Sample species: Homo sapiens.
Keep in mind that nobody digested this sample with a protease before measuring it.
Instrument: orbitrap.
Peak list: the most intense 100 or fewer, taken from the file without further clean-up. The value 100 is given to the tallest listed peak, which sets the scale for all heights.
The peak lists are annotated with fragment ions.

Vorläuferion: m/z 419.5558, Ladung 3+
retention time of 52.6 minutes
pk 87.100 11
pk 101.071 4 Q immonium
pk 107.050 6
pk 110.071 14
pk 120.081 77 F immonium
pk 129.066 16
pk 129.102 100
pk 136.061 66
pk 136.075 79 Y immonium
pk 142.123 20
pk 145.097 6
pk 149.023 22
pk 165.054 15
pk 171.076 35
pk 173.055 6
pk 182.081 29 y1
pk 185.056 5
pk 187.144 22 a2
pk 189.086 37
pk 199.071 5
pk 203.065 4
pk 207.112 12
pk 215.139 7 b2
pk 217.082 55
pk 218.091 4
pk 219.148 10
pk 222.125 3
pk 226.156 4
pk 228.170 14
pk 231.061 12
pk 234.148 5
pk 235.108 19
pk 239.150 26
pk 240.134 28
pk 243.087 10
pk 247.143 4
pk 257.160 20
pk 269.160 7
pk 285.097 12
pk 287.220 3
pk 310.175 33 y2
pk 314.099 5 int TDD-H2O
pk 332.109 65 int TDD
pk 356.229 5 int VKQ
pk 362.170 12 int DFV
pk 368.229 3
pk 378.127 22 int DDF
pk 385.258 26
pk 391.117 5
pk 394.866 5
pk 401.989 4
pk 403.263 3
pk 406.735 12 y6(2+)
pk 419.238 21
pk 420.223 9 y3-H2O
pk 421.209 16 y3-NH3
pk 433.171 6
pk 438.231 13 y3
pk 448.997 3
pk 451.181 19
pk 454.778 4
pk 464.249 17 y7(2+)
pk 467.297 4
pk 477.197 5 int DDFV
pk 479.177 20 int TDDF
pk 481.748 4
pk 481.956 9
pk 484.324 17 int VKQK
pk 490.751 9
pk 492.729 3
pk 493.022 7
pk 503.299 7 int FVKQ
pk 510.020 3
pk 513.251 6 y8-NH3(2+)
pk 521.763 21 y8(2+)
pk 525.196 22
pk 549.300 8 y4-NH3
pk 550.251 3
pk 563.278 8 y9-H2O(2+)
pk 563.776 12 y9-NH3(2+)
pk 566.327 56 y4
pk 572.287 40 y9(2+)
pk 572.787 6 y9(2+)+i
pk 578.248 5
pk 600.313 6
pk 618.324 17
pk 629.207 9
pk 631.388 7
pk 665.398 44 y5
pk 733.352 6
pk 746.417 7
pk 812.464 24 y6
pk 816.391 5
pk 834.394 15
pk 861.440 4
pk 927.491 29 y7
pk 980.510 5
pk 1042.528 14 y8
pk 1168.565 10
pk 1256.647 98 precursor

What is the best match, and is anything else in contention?
ITDDFVKQKY, 0.99